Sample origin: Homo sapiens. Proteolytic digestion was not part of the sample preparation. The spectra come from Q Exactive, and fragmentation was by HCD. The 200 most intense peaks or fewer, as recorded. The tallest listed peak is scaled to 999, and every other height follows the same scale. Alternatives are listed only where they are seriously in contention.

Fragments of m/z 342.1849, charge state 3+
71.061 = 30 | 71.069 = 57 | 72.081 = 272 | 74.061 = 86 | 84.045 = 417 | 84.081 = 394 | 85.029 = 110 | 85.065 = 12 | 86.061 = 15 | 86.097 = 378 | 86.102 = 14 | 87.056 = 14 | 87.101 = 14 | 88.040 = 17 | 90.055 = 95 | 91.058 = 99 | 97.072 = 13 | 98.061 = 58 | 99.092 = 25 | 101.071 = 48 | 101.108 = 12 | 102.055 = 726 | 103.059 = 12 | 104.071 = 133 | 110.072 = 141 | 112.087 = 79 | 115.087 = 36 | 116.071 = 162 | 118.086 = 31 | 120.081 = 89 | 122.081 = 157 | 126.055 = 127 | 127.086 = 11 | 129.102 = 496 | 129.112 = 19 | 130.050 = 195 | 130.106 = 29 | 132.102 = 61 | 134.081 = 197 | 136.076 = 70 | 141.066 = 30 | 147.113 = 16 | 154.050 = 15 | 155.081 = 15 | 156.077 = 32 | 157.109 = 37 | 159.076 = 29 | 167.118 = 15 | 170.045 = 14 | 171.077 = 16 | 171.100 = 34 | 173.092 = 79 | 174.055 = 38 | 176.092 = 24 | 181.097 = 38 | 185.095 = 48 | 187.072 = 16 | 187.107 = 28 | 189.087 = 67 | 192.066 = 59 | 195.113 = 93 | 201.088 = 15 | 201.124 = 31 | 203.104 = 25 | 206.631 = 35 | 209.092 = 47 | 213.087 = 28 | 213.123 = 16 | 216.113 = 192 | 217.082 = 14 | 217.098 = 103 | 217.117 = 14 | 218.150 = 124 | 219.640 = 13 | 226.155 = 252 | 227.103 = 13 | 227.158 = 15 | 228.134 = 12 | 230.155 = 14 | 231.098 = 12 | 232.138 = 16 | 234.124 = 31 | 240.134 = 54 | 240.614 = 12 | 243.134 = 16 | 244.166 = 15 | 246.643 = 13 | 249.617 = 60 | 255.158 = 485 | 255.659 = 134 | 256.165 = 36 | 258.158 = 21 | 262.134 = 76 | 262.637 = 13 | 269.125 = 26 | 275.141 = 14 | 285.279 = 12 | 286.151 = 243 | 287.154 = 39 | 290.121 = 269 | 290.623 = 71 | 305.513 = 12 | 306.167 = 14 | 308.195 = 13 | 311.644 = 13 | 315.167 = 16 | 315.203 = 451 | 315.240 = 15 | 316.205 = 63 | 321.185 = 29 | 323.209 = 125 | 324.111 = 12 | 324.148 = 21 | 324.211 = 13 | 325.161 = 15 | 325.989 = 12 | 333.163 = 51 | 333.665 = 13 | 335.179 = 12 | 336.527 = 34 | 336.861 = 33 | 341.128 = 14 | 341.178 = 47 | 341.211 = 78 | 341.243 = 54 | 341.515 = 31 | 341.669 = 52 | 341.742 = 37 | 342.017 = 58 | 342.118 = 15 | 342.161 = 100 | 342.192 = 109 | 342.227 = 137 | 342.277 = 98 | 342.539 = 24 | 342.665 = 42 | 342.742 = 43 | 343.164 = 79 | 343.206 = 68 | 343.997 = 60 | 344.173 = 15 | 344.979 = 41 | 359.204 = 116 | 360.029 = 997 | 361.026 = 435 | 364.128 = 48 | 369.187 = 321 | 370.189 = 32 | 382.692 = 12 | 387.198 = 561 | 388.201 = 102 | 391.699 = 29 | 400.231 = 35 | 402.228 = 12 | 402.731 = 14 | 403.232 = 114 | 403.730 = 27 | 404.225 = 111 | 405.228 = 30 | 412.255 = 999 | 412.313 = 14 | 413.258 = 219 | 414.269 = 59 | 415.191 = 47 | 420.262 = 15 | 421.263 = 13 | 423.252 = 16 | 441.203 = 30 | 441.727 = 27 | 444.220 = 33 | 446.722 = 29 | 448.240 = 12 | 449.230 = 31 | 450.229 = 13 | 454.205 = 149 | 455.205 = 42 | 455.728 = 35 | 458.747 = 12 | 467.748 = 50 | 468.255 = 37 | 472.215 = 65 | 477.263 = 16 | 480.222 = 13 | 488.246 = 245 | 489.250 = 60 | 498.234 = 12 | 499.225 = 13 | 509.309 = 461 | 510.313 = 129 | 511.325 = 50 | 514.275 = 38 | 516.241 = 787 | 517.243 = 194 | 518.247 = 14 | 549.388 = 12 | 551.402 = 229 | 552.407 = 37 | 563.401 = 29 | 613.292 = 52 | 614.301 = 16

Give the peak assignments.
mz,ion
90.055,y1 +A
218.150,y2 +K
315.203,y3 +P
412.255,y4 +P
206.631,y4 2+
509.309,y5 +P
255.158,y5 2+
286.151,b2 +RE
387.198,b3 +T
516.241,b4 +E
613.292,b5 +P
468.255,b8 2+ +PPK
201.124,y2-NH3
246.643,y5-NH3 2+
269.125,b2-NH3
369.187,b3-H2O
185.095,b3-H2O 2+
498.234,b4-H2O
249.617,b4-H2O 2+
129.112,a1
258.158,a2
359.204,a3
488.246,a4
323.209,int PPK
420.262,int PPPK
74.061,imm(T)
84.045,imm(E-H2O)
84.081,imm(K-NH3)
101.108,imm(K)
102.055,imm(E)
112.087,imm(R-NH3)
103.059,imm(E) 13C
255.659,y5 2+ 13C
287.154,b2 13C
316.205,y3 13C
324.211,int PPK 13C
370.189,b3-H2O 13C
388.201,b3 13C
413.258,y4 13C
489.250,a4 13C
510.313,y5 13C
517.243,b4 13C
518.247,b4 13C2
614.301,b5 13C

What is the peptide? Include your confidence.
RETEPPPKA, 0.99

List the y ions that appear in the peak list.
y1, y2, y3, y4 and y5.

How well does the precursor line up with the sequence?
The calculated m/z equals 342.1856; accordingly, the error equals -2.0 ppm.